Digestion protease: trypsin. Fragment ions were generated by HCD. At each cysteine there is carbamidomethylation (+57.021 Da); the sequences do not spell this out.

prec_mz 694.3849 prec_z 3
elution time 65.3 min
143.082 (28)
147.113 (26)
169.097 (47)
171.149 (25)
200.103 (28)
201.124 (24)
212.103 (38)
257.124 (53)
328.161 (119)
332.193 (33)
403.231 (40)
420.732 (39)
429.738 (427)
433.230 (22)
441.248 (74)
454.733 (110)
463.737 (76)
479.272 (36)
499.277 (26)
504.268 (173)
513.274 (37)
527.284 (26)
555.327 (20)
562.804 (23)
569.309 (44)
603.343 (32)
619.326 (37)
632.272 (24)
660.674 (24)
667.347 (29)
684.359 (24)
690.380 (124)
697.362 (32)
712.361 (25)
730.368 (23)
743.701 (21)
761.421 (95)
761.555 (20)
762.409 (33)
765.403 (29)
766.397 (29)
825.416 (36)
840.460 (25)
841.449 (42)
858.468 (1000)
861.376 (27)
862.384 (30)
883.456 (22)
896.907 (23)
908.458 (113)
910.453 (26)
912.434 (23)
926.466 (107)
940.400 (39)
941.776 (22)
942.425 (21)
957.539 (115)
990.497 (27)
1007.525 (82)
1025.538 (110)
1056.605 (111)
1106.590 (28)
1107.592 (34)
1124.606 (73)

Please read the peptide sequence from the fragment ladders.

Charge 3+ and m/z 694.3849 put the neutral mass of the precursor at 2080.133 Da.

Beginning at water plus a proton (19.018), read the y ions from the C-terminus:
y1 147.113: +128.095 = K
y3 332.193: +185.080 = possibly A + N, or G + Q (order not shown)
y4 403.231: +71.038 = A
y6 603.343: +200.112 = possibly L/I + S, or T + V (order not shown)
y7 690.380: +87.037 = S
y8 761.421: +71.041 = A
y9 858.468: +97.047 = P
y10 957.539: +99.071 = V
y11 1056.605: +99.066 = V
Last y ion to MH+: 1024.54 = a gap, not read here

Start at 1.007 (a proton) and follow the b series from the N-terminus:
b2 143.082: +142.075 = maybe A + A
b3 257.124: +114.042 = N
b4 328.161: +71.037 = A
b5 441.248: +113.087 = L/I
b6 569.309: +128.061 = Q
b7 697.362: +128.053 = Q
b8 825.416: +128.054 = Q
b9 926.466: +101.050 = T
b10 1025.538: +99.072 = V
b11 1124.606: +99.068 = V

Result: {142.075}NALQQQTVVVPAS{200.112}A{185.080}K, incomplete where a mass is shown. Read L as L or I.

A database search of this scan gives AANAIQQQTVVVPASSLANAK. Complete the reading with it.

142.075 Da is AA, whose residues add up to 142.074.
200.112 Da is SL, whose residues add up to 200.116.
185.080 Da is NA, whose residues add up to 185.080.
Peptide mass: 2080.128 Da (calculated).

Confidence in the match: very strong, 99%
Annotation: b2 at 143.082, y1 at 147.113, internal PA at 169.097, y2-17 at 201.124, b3 at 257.124, b4 at 328.161, y3 at 332.193, y4 at 403.231, y9-18(2+) at 420.732, y9(2+) at 429.738, b5 at 441.248, y10(2+) at 479.272, internal PASSLA at 527.284, b6 at 569.309, y6 at 603.343, y7 at 690.380, b7 at 697.362, y8 at 761.421, b8 at 825.416, y9-18 at 840.460, y9-17 at 841.449, y9 at 858.468, b9-18 at 908.458, b9 at 926.466, y10 at 957.539, b10-18 at 1007.525, b10 at 1025.538, y11 at 1056.605, b11-18 at 1106.590, b11-17 at 1107.592, b11 at 1124.606